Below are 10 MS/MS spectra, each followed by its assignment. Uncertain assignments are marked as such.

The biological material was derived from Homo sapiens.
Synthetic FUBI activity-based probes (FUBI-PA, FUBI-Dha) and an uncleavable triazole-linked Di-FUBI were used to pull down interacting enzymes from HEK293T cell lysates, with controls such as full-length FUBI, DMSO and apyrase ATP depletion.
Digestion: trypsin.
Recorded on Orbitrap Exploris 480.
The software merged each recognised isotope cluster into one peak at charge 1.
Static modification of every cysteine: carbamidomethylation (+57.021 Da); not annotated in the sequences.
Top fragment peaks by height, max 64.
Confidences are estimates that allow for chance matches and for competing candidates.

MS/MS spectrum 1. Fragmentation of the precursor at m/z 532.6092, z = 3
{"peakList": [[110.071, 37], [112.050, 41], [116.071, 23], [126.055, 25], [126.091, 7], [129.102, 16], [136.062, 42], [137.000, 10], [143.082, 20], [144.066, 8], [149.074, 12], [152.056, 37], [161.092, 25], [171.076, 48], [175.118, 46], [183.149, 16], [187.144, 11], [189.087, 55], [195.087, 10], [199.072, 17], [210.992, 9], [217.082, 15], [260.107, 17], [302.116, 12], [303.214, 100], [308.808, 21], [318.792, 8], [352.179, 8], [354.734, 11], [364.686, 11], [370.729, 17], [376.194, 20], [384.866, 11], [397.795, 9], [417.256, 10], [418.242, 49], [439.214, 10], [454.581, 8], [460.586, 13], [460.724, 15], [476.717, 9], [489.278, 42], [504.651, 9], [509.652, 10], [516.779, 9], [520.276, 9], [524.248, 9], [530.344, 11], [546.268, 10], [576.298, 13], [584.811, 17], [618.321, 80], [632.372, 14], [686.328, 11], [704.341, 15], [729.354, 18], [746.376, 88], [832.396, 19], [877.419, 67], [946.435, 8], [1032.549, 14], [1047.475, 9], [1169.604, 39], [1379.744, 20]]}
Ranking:
1. ESPLHGTQNTIN[Deamidated]KR - 0.98
Marked peaks: 175.118: y1, 303.214: y2, 418.242: y3, 632.372: y5, 1032.549: y9, 516.779: y9^2+, 1169.604: y10, 1379.744: y12, 460.586: y12^3+, 217.082: b2, 576.298: y10-18^2+, 199.072: b2-18, 546.268: b5-18, 704.341: b7-18, 832.396: b8-18, 946.435: b9-18, 1047.475: b10-18, 524.248: b10-18^2+, 189.087: a2, 110.071: Imm-H

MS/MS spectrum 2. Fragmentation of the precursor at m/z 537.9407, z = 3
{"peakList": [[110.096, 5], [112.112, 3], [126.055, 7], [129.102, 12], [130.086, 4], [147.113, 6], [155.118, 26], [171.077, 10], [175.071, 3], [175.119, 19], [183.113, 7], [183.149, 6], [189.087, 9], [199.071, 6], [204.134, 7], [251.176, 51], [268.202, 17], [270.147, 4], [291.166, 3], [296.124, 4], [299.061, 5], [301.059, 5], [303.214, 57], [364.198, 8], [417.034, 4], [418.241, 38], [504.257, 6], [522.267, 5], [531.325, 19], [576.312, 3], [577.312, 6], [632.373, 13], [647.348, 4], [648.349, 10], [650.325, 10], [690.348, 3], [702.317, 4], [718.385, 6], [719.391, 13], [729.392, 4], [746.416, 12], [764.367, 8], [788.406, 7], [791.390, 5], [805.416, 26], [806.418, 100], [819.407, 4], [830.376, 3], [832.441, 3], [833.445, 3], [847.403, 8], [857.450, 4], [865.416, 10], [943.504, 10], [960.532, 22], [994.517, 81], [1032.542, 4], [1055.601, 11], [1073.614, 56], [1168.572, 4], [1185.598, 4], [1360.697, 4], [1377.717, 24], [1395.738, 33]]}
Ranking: not identified

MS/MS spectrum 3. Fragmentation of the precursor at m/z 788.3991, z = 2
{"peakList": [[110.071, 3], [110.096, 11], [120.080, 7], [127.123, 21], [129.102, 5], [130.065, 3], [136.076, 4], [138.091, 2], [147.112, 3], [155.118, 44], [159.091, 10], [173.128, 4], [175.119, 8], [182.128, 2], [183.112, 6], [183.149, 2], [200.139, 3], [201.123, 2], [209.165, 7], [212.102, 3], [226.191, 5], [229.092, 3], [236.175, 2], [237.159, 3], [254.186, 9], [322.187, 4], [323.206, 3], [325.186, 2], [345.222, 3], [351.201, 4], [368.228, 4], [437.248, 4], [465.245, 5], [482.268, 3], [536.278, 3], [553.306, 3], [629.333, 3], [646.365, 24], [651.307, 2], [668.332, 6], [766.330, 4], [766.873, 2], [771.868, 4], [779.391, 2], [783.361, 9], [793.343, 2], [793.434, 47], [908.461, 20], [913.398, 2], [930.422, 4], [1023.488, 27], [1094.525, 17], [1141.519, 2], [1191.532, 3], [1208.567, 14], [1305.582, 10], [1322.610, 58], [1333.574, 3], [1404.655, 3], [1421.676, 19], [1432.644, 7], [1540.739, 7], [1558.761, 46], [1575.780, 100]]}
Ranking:
1. [Delta:H(2)C(2)]-KVNNADDFPNLFR - 0.90
Marked peaks: 175.119: y1, 322.187: y2, 646.365: y5, 793.434: y6, 908.461: y7, 1023.488: y8, 1094.525: y9, 1208.567: y10, 1322.610: y11, 1421.676: y12, 155.118: b1, 254.186: b2, 368.228: b3, 482.268: b4, 553.306: b5, 668.332: b6, 783.361: b7, 930.422: b8, 1141.519: b10, 629.333: y5-17, 1191.532: y10-17, 1305.582: y11-17, 1404.655: y12-17, 236.175: b2-18, 237.159: b2-17, 351.201: b3-17, 465.245: b4-17, 536.278: b5-17, 651.307: b6-17, 766.330: b7-17, 913.398: b8-17, 127.123: a1, 226.191: a2, 779.391: parent-18^2+, 1575.780: parent, 212.102: int(PN), 229.092: int(NN), 325.186: int(PNL), 120.080: Imm-F

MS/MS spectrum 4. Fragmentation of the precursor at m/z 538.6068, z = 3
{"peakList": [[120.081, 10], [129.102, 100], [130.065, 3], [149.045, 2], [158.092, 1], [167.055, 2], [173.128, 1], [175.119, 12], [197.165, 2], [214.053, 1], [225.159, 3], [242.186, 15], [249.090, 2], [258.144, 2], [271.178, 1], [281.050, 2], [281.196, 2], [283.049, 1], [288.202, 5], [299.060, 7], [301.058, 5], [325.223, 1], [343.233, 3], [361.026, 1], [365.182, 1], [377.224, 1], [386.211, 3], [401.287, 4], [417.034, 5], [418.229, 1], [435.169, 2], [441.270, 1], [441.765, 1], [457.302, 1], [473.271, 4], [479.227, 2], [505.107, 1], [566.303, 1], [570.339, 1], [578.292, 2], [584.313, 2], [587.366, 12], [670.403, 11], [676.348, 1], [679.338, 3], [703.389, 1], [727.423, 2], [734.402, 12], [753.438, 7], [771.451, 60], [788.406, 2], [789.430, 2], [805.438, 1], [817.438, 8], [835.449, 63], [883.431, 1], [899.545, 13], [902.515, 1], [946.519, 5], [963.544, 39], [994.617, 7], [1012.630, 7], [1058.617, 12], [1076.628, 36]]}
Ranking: none found

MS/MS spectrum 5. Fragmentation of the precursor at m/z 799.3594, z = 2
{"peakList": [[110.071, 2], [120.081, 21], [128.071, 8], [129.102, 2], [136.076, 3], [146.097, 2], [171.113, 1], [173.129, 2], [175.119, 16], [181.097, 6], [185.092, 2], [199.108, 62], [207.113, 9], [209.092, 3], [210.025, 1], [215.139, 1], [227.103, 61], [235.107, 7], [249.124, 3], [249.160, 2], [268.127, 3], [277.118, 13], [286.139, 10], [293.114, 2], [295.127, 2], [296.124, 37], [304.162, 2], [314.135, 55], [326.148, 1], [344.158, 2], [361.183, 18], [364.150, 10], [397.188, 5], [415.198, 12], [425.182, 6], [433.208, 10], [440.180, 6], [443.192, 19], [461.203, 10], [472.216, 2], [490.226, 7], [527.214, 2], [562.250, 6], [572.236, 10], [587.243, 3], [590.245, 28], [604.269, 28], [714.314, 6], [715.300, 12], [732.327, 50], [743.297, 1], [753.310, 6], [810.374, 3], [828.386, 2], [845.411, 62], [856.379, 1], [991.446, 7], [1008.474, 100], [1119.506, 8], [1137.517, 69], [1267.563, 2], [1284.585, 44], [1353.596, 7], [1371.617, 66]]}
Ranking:
1. [Delta:H(2)C(2)]-EASFEYLQNEGER - 0.90
Marked peaks: 175.119: y1, 304.162: y2, 361.183: y3, 490.226: y4, 604.269: y5, 732.327: y6, 845.411: y7, 1008.474: y8, 1137.517: y9, 1284.585: y10, 1371.617: y11, 227.103: b2, 314.135: b3, 461.203: b4, 590.245: b5, 753.310: b6, 344.158: y3-17, 472.216: y4-18, 587.243: y5-17, 714.314: y6-18, 715.300: y6-17, 828.386: y7-17, 991.446: y8-17, 1119.506: y9-18, 1267.563: y10-17, 1353.596: y11-18, 209.092: b2-18, 296.124: b3-18, 443.192: b4-18, 572.236: b5-18, 128.071: a1, 199.108: a2, 286.139: a3, 433.208: a4, 562.250: a5, 207.113: int(SF-28), 235.107: int(SF), 249.124: int(FE-28), 277.118: int(FE), 293.114: int(EY), 364.150: int(SFE), 440.180: int(FEY), 527.214: int(SFEY), 120.081: Imm-F, 136.076: Imm-Y

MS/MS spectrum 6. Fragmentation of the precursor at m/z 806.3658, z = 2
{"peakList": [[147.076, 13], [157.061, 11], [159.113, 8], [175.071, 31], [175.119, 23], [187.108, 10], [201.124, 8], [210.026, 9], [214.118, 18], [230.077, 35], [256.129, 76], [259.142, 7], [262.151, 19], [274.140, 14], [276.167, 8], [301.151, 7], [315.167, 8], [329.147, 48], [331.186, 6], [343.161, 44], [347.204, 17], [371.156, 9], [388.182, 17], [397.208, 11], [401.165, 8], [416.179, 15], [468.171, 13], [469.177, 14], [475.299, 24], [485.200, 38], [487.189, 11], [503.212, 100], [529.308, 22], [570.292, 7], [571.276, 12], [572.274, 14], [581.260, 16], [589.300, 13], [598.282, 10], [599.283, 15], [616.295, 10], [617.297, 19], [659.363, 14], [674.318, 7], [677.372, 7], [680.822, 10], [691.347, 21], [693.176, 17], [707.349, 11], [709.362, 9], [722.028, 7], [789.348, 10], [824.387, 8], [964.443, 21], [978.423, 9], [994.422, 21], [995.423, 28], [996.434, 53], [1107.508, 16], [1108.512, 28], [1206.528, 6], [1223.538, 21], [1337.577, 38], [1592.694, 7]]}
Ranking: none found

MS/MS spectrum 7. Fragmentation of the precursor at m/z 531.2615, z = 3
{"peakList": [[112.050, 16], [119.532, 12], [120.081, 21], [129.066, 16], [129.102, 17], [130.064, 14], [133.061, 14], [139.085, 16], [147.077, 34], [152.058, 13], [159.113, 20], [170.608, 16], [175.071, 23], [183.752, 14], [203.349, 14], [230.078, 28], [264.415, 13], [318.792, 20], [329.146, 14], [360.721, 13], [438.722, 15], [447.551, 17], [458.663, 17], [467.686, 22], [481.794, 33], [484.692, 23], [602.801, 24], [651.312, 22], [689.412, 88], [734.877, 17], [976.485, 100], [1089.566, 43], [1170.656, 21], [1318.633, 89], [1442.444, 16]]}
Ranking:
1. SSVNDIGDDWK[Methyl]ATR[Methyl] - 0.10
2. SSVNDIGD[Methyl]DWK[Methyl]ATR - 0.10
3. SSVNDIGDD[Methyl]WK[Methyl]ATR - 0.10
4. SSVNDIGD[Methyl]D[Methyl]WKATR - 0.10
The doubt is over which residue is modified.
Marked peaks (first sequence): 689.412: y5, 976.485: y8, 1089.566: y9, 602.801: y10^2+, 1318.633: y11, 175.071: b2, 651.312: y11-17^2+, 147.077: a2, 230.078: int(ND), 329.146: int(VND)

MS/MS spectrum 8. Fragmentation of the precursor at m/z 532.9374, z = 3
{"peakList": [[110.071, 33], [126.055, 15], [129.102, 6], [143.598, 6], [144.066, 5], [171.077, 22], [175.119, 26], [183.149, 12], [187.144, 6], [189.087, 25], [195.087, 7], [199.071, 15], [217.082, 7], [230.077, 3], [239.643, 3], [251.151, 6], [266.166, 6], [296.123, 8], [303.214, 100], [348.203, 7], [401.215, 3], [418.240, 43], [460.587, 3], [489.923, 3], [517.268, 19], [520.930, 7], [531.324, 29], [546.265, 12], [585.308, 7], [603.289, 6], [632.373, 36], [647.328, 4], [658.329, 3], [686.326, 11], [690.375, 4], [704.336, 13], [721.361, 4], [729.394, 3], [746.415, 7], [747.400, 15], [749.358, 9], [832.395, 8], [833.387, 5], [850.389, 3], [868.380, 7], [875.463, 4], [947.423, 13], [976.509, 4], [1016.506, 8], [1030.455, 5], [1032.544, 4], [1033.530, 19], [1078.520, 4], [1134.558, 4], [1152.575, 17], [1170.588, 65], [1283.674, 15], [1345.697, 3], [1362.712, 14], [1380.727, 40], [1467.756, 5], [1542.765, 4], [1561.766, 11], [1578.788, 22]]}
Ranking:
1. ESPLHGTQN[Deamidated]TIN[Deamidated]KR - 0.85
2. ESPLHGTQ[Deamidated]NTIN[Deamidated]KR - 0.10
The doubt is over which residue is modified.
Marked peaks (first sequence): 175.119: y1, 303.214: y2, 418.240: y3, 531.324: y4, 266.166: y4^2+, 632.373: y5, 747.400: y6, 875.463: y7, 976.509: y8, 1033.530: y9, 517.268: y9^2+, 1170.588: y10, 1283.674: y11, 1380.727: y12, 1467.756: y13, 489.923: y13^3+, 217.082: b2, 143.598: y2-17^2+, 401.215: y3-17, 729.394: y6-18, 1016.506: y9-17, 1152.575: y10-18, 1362.712: y12-18, 199.071: b2-18, 296.123: b3-18, 546.265: b5-18, 603.289: b6-18, 704.336: b7-18, 832.395: b8-18, 833.387: b8-17, 947.423: b9-18, 189.087: a2, 195.087: int(HG), 251.151: int(LH), 348.203: int(PLH), 110.071: Imm-H

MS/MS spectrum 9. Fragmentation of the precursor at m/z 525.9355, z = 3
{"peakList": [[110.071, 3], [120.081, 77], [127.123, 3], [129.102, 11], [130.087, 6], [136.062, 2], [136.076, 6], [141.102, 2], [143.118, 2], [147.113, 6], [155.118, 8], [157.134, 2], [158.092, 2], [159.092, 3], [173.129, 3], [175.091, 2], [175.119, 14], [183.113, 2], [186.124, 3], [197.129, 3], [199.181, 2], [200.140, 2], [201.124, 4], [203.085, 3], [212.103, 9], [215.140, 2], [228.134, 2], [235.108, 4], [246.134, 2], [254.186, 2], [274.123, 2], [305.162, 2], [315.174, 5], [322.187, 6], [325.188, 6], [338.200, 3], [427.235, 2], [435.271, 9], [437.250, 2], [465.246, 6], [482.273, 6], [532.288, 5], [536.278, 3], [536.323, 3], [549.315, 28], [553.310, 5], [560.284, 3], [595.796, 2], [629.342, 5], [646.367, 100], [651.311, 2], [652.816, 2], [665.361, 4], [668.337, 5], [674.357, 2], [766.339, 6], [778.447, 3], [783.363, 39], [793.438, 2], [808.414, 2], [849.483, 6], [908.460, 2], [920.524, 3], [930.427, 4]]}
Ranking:
1. [Delta:H(2)C(2)]-KVNNADDFPNLFR - 0.85
Marked peaks: 175.119: y1, 322.187: y2, 435.271: y3, 549.315: y4, 646.367: y5, 793.438: y6, 908.460: y7, 155.118: b1, 254.186: b2, 482.273: b4, 553.310: b5, 668.337: b6, 783.363: b7, 930.427: b8, 158.092: y1-17, 305.162: y2-17, 532.288: y4-17, 629.342: y5-17, 315.174: y5-17^2+, 465.246: b4-17, 536.278: b5-17, 651.311: b6-17, 766.339: b7-17, 127.123: a1, 200.140: int(NL-28), 212.103: int(PN), 228.134: int(NL), 325.188: int(PNL), 120.081: Imm-F

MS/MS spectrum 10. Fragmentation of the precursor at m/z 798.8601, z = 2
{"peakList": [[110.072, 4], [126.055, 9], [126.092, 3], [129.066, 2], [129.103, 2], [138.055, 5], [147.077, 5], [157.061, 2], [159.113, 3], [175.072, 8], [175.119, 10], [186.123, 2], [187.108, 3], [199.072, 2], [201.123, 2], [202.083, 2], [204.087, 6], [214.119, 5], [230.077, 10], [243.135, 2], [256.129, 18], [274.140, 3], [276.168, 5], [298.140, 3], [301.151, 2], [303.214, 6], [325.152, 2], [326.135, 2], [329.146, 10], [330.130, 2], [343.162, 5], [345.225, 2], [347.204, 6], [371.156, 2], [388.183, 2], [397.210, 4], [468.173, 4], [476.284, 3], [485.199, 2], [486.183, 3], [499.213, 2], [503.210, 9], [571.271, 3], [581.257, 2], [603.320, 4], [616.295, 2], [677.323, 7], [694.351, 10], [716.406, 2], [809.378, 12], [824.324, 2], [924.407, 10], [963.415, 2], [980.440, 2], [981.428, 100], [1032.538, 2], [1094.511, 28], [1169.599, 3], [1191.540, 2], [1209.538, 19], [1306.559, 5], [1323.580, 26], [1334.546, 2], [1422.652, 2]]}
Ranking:
1. SSVNNQPSM[Dioxidation]KEESK - 0.25
Marked peaks: 1209.538: y10, 1323.580: y11, 1422.652: y12, 175.072: b2, 274.140: b3, 388.183: b4, 129.103: y1-18, 1191.540: y10-18, 1306.559: y11-17, 157.061: b2-18, 256.129: b3-18, 371.156: b4-17, 485.199: b5-17, 147.077: a2, 301.151: int(SVN)